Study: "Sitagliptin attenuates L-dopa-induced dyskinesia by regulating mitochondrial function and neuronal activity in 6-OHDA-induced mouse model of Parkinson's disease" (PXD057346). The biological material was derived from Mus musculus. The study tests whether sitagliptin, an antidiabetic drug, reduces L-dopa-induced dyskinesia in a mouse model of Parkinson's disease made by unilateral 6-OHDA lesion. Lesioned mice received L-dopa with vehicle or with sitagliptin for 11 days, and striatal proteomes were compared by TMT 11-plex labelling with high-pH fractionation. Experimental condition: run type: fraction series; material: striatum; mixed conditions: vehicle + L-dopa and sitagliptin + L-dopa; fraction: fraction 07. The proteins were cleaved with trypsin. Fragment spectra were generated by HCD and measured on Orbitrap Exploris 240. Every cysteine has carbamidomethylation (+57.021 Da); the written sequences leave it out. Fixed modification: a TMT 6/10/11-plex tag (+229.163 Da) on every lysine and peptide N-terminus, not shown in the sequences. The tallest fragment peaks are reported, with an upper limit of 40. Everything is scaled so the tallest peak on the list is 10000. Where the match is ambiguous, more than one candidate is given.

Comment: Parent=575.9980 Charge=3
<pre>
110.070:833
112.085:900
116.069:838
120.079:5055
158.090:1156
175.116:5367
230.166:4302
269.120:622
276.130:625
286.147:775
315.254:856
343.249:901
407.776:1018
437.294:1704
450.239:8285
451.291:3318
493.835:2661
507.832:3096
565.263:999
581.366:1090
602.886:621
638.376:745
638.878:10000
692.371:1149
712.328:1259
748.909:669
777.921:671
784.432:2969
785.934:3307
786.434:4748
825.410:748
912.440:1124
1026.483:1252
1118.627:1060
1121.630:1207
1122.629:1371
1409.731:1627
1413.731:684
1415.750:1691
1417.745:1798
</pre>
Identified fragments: 175.116 [y1 +R] | 450.239 [y3 +FQ] | 565.263 [y4 +D] | 712.328 [y5 +F] | 825.410 [y6 +L] | 912.440 [y7 +S] | 1026.483 [y8 +N] | 692.371 [y9++ +K] | 343.249 [b1 +L] | 407.776 [b3++ +KN] | 451.291 [b4++ +S] | 507.832 [b5++ +L] | 581.366 [b6++ +F] | 638.878 [b7++ +D] | 158.090 [y1-NH3] | 286.147 [y2-NH3] | 315.254 [a1] | 276.130 [internal FQ] | 112.085 [Imm-R-NH3] | 120.079 [Imm-F] | 230.166 [intact tag]
Leading candidate: LKNSLFDFQR [99%]
Elemental formula: C74[13C]8H130N18[15N]2O20
Explained intensity: 64%
Bonds covered: 8 of 9
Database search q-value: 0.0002
Organism: Mus musculus
Order taken from the database: F8-Q9